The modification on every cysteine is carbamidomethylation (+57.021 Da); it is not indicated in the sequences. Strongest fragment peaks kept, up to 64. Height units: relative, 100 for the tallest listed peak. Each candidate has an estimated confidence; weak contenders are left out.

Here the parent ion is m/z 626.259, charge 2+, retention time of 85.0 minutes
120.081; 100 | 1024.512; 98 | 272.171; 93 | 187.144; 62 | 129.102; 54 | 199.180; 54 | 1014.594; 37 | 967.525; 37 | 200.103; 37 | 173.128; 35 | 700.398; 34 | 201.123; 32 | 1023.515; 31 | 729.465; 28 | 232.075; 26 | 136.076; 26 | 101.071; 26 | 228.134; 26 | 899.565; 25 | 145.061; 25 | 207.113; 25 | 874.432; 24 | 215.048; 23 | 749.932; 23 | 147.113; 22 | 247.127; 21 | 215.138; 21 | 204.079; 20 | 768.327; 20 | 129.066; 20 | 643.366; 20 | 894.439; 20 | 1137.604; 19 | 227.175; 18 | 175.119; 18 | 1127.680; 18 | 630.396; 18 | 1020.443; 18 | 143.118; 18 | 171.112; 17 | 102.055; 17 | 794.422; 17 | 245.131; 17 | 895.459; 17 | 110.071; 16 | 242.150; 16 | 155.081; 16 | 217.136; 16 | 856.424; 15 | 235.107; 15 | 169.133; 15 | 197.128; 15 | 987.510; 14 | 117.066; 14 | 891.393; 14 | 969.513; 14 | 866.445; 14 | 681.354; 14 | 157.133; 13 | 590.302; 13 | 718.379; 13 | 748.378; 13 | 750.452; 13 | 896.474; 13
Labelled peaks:
590.302,y5+
891.393,y7+ +DW
1020.443,y8+ +E
232.075,b2+ +AC
235.107,y2-H2O+
204.079,a2+
102.055,imm(E)
110.071,imm(H)
120.081,imm(F)
Peptide matches:
1) ACEDWSHLFS [fairly high, 90%]
PTMs: only the fixed ones
Theoretical neutral mass: 1250.5026 Da
Intensity explained: 15%
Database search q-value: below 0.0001
Further peaks fit a co-eluting peptide: SGSFVNGTLDGIVNQLKK, 3+, precursor 626.34. Ions: b2+ 145.061, y1+ 147.113, y5+ 630.396, y6+ 729.465, y8+ 899.565, y9+ 1014.594, y10+ 1127.680

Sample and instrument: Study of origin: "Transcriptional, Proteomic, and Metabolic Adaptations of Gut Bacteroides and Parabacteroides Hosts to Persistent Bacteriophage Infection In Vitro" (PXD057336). Proteins were proteolysed with trypsin. Instrument used: Orbitrap Exploris 480. Fragmentation used: HCD.